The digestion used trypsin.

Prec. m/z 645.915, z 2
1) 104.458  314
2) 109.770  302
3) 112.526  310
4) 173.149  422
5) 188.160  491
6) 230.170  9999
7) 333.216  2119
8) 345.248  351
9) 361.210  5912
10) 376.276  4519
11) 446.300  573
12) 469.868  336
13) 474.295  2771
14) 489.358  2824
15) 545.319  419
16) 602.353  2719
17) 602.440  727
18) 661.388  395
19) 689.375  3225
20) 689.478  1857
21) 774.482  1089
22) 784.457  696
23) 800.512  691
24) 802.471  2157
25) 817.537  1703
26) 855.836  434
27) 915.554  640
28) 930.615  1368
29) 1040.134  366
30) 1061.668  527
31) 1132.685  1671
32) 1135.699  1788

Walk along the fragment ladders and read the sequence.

Converting the precursor at m/z 645.915 (2+) to neutral mass gives 1289.815 Da.

y series (read from the C-terminus; start 19.018, water plus a proton):
y1 376.276: +357.258 = K(+229.16)
y2 489.358: +113.082 = L/I
y3 602.440: +113.082 = L/I
y4 689.478: +87.038 = S
y5 817.537: +128.059 = Q
y6 930.615: +113.078 = L/I
Between the last y ion and the whole peptide (MH+): 360.21 = M with the terminal +229.16

Starting from a proton (1.007), the b series reads from the N-terminus:
b1 361.210: +360.203 = M with the terminal +229.16
b2 474.295: +113.085 = L/I
b3 602.353: +128.058 = Q
b4 689.375: +87.022 = S
b5 802.471: +113.096 = L/I
b6 915.554: +113.083 = L/I
Whole peptide (MH+, less water) minus the last b ion: 357.26 = K(+229.16)

[TMT6plex]-MLQSIIK[TMT6plex] matches; calculated mass 1289.815 Da. The ladders do not distinguish L from I.

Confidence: probable
Other candidates: [TMT6plex]-MLQSLLK[TMT6plex] (unlikely)
Annotation (best match): 230.170 intact tag, 361.210 b1, 376.276 y1, 689.375 b4, 489.358 y2, 474.295 b2, 602.353 b3, 802.471 b5, 333.216 a1, 689.478 y4, 817.537 y5, 930.615 y6, 602.440 y3, 784.457 b5-H2O, 800.512 y5-NH3, 915.554 b6, 446.300 a2, 661.388 a4, 345.248 y4²⁺